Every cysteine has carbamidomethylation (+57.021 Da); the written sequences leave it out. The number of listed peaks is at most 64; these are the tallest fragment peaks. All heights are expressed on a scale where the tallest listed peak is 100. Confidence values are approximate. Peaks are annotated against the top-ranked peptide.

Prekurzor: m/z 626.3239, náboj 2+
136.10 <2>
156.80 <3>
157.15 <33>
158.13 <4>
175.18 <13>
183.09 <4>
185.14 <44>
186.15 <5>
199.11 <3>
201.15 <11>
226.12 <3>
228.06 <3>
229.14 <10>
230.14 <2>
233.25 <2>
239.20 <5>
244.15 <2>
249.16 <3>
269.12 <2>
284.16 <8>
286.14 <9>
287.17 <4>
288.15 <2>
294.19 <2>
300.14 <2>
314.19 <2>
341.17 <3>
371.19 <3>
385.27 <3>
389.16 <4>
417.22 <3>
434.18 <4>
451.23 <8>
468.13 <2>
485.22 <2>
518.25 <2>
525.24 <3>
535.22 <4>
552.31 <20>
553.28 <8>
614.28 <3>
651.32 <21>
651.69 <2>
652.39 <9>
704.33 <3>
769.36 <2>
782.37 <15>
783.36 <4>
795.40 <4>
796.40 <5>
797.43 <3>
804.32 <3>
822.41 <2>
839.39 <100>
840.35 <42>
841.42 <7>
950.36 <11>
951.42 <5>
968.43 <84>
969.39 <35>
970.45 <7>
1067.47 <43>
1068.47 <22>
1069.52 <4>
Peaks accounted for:
175.18 y1
451.23 y3
552.31 y4
651.32 y5
782.37 y6
839.39 y7
968.43 y8
1067.47 y9
185.14 b2
284.16 b3
286.14 y2-H2O
434.18 y3-NH3
535.22 y4-NH3
822.41 y7-NH3
950.36 y8-H2O
157.15 a2
385.27 a4
553.28 y4+i
840.35 y7+i
969.39 y8+i
1068.47 y9+i
ID: ALVEGMVTFER
Certainty: very high
Modified residues: none
Chemical formula: C55H90N14O17S
Calculated monoisotopic mass: 1250.6329 Da
Precursor mass error: +0.3 ppm
Matched intensity: 76%
Backbone bonds with an ion: 8 of 10
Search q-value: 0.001
From protein: Large ribosomal subunit protein bL27 (rpmA, Q10ZG7)
Position in protein: 61-71

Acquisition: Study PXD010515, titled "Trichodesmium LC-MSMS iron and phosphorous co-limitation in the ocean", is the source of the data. The specimen is from Trichodesmium erythraeum IMS101. Experimental condition: strain: IMS101. Protein digestion was performed with trypsin. Run on Orbitrap Fusion. Fragments were measured at unit resolution, so match them within 0.5 m/z.